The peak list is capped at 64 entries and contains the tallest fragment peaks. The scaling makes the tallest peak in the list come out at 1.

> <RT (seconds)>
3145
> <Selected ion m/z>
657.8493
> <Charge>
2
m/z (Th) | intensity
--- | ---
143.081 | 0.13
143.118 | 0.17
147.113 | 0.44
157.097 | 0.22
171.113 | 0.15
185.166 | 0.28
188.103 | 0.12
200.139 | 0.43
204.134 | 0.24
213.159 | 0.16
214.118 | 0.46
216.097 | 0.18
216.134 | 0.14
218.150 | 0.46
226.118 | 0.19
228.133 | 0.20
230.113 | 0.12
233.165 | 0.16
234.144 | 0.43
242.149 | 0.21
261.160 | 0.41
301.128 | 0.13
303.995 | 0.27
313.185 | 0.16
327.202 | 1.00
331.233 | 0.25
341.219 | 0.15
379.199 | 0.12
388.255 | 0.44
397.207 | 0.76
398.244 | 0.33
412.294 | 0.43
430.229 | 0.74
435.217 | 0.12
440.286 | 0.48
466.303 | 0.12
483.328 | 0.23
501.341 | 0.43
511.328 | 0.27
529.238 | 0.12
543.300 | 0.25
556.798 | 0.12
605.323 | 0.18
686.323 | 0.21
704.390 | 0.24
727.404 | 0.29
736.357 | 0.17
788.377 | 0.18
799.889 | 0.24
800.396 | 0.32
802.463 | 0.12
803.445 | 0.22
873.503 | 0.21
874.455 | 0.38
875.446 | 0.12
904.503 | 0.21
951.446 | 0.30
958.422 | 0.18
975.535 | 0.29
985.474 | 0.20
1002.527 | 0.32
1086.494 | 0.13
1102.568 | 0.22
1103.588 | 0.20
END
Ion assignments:
  143.081 b2
  147.113 y1
  214.118 b3
  313.185 b4
  874.455 y8
  985.474 y9-NH3
  1002.527 y9
Interpretation: AAAVQADDVDVLK
Confidence in the match: 90%
Mods: none | Molecular formula: C56H95N15O21 | Intensity explained: 12% | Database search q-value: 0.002 | Protein match: Integrator complex subunit 1 (INTS1, A0AAA9TV32) | Measured neutral mass: 1313.684 Da
Further peaks fit a co-eluting peptide: VLQATVVAVGSGSK [z=2] - b2 213.159, y2 234.144, b3 341.219, y5 435.217, y7 605.323, y8 704.390, y10 904.503

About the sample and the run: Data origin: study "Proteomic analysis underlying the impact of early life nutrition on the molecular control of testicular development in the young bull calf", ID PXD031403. Source species: Bos taurus. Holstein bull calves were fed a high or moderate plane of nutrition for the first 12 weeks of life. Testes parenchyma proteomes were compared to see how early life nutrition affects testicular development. Sample details: material: testes parenchyma. Peptides were produced with trypsin as the protease. Fragment spectra were generated by HCD and measured on Q Exactive.